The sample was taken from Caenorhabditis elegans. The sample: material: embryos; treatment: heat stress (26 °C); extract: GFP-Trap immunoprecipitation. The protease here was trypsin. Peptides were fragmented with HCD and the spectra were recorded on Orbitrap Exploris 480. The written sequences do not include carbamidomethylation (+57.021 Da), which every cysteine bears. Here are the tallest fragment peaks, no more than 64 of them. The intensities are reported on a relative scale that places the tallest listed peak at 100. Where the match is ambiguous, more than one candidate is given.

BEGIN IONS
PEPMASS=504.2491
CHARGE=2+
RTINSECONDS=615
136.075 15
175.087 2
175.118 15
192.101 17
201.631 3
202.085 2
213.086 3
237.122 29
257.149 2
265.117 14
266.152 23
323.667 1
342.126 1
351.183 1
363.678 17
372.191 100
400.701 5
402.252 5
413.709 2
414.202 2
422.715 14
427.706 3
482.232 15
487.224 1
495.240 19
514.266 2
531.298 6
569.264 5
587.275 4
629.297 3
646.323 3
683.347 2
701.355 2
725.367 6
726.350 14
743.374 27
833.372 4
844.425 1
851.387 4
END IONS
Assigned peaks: 175.118: y1 +R, 402.252: y3 +AR, 531.298: y4 +E, 266.152: y4^2+, 646.323: y5 +D, 323.667: y5^2+, 743.374: y6 +P, 372.191: y6^2+, 844.425: y7 +T, 422.715: y7^2+, 265.117: b2 +YT, 833.372: b7, 514.266: y4-NH3, 257.149: y4-H2O^2+, 629.297: y5-NH3, 725.367: y6-H2O, 726.350: y6-NH3, 363.678: y6-NH3^2+, 413.709: y7-H2O^2+, 414.202: y7-NH3^2+, 237.122: a2, 495.240: p-H2O^2+, 213.086: int PD, 342.126: int PDE, 569.264: int PDEAR, 136.075: immonium Y
Best hit: YTPDEARR
Probability correct: 99%
Elemental formula: C42H66N14O15; Calculated mass: 1006.4832 Da; Mass error: +0.4 ppm; Bonds covered: 6 of 7; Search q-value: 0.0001; Protein: Eukaryotic translation initiation factor 4C (eif-1.a, Q9TXU7); Position in protein: 95-102; Protein's organism: Caenorhabditis elegans; Neutral mass: 1006.484 Da; Order not fixed by the main ion series: A6-R7